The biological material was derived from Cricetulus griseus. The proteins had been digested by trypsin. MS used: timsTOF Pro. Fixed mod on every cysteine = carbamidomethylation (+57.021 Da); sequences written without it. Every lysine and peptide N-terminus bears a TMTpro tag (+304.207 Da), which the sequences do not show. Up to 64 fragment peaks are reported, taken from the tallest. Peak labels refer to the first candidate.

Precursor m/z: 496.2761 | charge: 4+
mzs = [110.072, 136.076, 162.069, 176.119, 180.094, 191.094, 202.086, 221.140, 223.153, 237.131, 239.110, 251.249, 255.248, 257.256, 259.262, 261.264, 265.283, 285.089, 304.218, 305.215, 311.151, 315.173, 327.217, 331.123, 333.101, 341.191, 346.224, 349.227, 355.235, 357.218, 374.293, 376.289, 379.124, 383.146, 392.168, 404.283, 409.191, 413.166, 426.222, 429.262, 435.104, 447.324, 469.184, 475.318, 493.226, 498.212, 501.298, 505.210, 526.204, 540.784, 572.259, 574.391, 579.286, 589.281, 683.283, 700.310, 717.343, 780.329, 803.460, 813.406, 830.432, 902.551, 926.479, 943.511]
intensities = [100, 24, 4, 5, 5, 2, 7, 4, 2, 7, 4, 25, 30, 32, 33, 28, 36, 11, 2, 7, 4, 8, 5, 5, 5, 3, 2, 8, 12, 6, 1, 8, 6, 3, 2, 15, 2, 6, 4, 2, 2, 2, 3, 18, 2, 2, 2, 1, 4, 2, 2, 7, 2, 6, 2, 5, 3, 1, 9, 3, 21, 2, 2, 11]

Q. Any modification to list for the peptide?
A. None.

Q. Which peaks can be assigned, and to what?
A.
110.07 immonium H
136.08 immonium Y
830.43 y6
475.32 b2
404.28 b1
355.24 LLQ internal
943.51 y7
803.46 b5
315.17 y7^3
376.29 a1
574.39 b3
305.22 tag ion
589.28 y4
700.31 y5-NH3
426.22 y3
717.34 y5
813.41 y6-NH3
409.19 y3-NH3
572.26 y4-NH3
447.32 a2
926.48 y7-NH3
540.78 y8^2

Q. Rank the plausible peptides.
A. VAVNDVHLLQYNHR
Confidence: very strong

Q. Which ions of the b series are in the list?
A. b1, b2, b3 and b5.

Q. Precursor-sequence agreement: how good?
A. The computed m/z is 496.2777; the error is therefore -3.3 ppm.

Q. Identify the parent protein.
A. Galectin (I79_006244, G3H7B3), residues 242 to 255; it is shared, with other genes numbering 1.